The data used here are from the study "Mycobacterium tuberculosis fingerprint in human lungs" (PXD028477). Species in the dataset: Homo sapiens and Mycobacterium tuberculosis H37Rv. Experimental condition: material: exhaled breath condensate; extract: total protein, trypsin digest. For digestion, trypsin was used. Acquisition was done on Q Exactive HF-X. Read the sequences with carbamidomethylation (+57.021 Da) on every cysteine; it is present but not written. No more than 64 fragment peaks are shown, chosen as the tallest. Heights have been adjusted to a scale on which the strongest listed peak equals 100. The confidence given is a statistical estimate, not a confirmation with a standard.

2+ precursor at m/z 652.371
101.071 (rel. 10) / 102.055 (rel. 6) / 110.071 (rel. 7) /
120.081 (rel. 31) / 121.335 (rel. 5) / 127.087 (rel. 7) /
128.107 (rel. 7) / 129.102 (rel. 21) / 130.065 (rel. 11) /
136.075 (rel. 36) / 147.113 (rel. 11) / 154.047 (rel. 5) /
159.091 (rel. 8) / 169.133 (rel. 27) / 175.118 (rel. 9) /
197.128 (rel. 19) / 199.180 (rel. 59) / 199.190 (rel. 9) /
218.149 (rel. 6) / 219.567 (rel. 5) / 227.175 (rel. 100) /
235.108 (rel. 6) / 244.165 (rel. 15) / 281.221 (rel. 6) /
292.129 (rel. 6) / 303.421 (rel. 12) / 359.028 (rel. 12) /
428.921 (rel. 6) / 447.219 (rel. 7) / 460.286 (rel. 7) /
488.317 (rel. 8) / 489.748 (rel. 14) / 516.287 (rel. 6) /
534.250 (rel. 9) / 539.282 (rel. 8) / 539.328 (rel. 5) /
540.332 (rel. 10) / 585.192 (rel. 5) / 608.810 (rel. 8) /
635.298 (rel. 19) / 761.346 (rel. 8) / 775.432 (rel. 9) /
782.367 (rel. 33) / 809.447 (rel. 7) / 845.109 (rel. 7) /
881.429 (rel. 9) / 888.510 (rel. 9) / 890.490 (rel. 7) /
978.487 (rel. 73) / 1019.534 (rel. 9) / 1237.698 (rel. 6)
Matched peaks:
- 227.175: b2
- 978.487: y9
- 199.180: a2
- 782.367: y7
- 120.081: imm. F
- 169.133: internal-VP-CO
- 129.102: y1-H2O
- 197.128: internal-VP
- 635.298: y6
- 489.748: y9²⁺
- 147.113: y1
- 881.429: y8
- 534.250: y5
- 539.282: y10²⁺
- 447.219: y4
- 218.149: y2
ID: ILVPVFTSNDAK, fairly high
Mods: none
Molecular formula: C60H98N14O18
Monoisotopic mass: 1302.7184 Da
Explained intensity: 60%
Backbone bonds with an ion: 9 of 11
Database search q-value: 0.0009
From protein: Enoyl-CoA hydratase EchA19 (echA1, P96404)
Observed mass: 1302.727 Da
Stretches of unproven order: N9-D10